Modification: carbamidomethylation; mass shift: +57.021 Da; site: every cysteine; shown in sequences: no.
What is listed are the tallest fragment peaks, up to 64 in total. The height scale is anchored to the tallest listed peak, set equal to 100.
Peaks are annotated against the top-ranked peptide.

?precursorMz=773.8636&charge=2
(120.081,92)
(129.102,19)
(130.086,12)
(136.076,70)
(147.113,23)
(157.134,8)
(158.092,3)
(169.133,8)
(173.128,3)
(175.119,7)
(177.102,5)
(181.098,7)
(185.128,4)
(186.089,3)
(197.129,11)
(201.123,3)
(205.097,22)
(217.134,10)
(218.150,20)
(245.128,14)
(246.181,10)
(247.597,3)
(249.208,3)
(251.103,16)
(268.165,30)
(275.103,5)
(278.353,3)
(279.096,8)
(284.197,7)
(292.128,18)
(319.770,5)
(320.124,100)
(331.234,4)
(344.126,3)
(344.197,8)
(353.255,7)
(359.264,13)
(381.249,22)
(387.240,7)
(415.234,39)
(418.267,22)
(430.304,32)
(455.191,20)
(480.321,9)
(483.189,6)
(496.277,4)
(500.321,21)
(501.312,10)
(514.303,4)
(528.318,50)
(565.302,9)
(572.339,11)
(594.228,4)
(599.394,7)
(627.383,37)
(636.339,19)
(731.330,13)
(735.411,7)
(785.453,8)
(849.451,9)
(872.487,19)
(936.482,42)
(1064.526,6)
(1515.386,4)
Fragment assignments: y1 = 147.113, y2 = 218.150, y3 = 331.234, y4 = 418.267, y5 = 565.302, y6 = 636.339, y7 = 735.411, y8 = 849.451, y9 = 936.482, b2 = 205.097, b3 = 320.124, b4 = 483.189, y1-H2O = 129.102, y1-NH3 = 130.086, y2-NH3 = 201.123, y6-CH4SO = 572.339, y8-CH4SO = 785.453, y9-CH4SO = 872.487, a2 = 177.102, a3 = 292.128, a4 = 455.191, internal-LA-CO = 157.134, internal-LA = 185.128, internal-DY-CO = 251.103, internal-DY = 279.096, F immonium = 120.081, Y immonium = 136.076
Peptide: FGDYQSNVAM[Oxidation]SLAK
ID confidence: secure
Modifications: oxidation on M10
Elemental formula: C67H103N17O23S
Calculated monoisotopic mass: 1545.7133 Da
Matched intensity: 58%
Bonds covered: 12 of 13
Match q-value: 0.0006
Order not shown by the fragments: F1-G2

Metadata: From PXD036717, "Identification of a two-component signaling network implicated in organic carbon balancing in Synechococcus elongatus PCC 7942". organism=Synechococcus elongatus PCC 7942 = FACHB-805. The study looks for two-component signaling proteins in Synechococcus elongatus PCC 7942 that may sense sugar or energy status, using a strain engineered to export sucrose (CscB-SPS). Proximity labeling with APEX2 fused to RpaA, CikB, ManS or NblS mapped the protein interactors of each factor against the parent strain without the fusion. The runs here are combined search outputs for each bait-versus-control comparison. Recorded for this sample: strain: PCC 7942; material: cells; genotype: sucrose export strain (CscB-SPS); extract: streptavidin-enriched biotinylated proteins; comparison: RpaA-APEX2 bait versus parent strain without fusion. Protease: trypsin. Spectra from Q Exactive. Multiply charged fragments may be listed at their singly charged m/z, since the data were charge-deconvoluted.